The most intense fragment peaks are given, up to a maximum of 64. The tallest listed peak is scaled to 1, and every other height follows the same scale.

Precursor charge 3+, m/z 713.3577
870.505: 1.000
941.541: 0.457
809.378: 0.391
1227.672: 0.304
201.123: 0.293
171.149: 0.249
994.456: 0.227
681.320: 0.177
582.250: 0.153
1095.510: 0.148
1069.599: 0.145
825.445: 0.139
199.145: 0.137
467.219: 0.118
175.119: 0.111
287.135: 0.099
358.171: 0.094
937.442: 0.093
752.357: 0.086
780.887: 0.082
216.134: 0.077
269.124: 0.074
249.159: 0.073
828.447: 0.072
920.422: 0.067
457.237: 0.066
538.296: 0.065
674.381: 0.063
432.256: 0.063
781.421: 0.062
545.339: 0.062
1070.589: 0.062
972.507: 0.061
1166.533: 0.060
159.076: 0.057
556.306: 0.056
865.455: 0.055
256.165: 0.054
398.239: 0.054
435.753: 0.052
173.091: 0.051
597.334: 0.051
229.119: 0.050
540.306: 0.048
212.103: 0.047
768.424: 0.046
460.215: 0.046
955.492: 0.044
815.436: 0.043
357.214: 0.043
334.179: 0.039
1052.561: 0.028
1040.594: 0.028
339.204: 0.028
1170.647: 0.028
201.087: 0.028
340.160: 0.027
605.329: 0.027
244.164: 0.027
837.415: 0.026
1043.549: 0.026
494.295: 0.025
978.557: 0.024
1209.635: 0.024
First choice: DISKGPGIGFATGQGAVDYER (secure, 98%)
Elemental formula: C93H144N26O32
Theoretical neutral mass: 2137.0440 Da
Intensity explained: 37%
Bonds covered: 13 of 20
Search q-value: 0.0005
Observed mass: 2137.051 Da
Residues whose order the peaks leave open: D1-I2, S3-I8, Y19-E20
Assignments:
870.505: 1.000 (?)
941.541: 0.457 (?)
809.378: 0.391 (y7)
1227.672: 0.304 (?)
201.123: 0.293 (a2)
171.149: 0.249 (?)
994.456: 0.227 (y9)
681.320: 0.177 (y5)
582.250: 0.153 (y4)
1095.510: 0.148 (y10)
1069.599: 0.145 (?)
825.445: 0.139 (b9)
199.145: 0.137 (?)
467.219: 0.118 (y3)
175.119: 0.111 (y1)
287.135: 0.099 (y2-NH3)
358.171: 0.094 (internal-ATGQ)
937.442: 0.093 (y8)
752.357: 0.086 (y6)
780.887: 0.082 (?)
216.134: 0.077 (?)
269.124: 0.074 (?)
249.159: 0.073 (?)
828.447: 0.072 (?)
920.422: 0.067 (?)
457.237: 0.066 (?)
538.296: 0.065 (?)
674.381: 0.063 (?)
432.256: 0.063 (?)
781.421: 0.062 (?)
545.339: 0.062 (?)
1070.589: 0.062 (?)
972.507: 0.061 (b10)
1166.533: 0.060 (y11)
159.076: 0.057 (?)
556.306: 0.056 (?)
865.455: 0.055 (?)
256.165: 0.054 (?)
398.239: 0.054 (?)
435.753: 0.052 (?)
173.091: 0.051 (?)
597.334: 0.051 (?)
229.119: 0.050 (b2)
540.306: 0.048 (?)
212.103: 0.047 (internal-GPG)
768.424: 0.046 (b8)
460.215: 0.046 (y8-H2O++)
955.492: 0.044 (?)
815.436: 0.043 (?)
357.214: 0.043 (?)
334.179: 0.039 (?)
1052.561: 0.028 (?)
1040.594: 0.028 (?)
339.204: 0.028 (?)
1170.647: 0.028 (?)
201.087: 0.028 (?)
340.160: 0.027 (?)
605.329: 0.027 (?)
244.164: 0.027 (?)
837.415: 0.026 (?)
1043.549: 0.026 (b11)
494.295: 0.025 (?)
978.557: 0.024 (?)
1209.635: 0.024 (?)

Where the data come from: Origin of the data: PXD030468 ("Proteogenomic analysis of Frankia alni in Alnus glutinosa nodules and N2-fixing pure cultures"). Origin (species): Frankia alni. Sample details: strain: ACN14a. The protease here was trypsin. Data acquired on Q Exactive HF.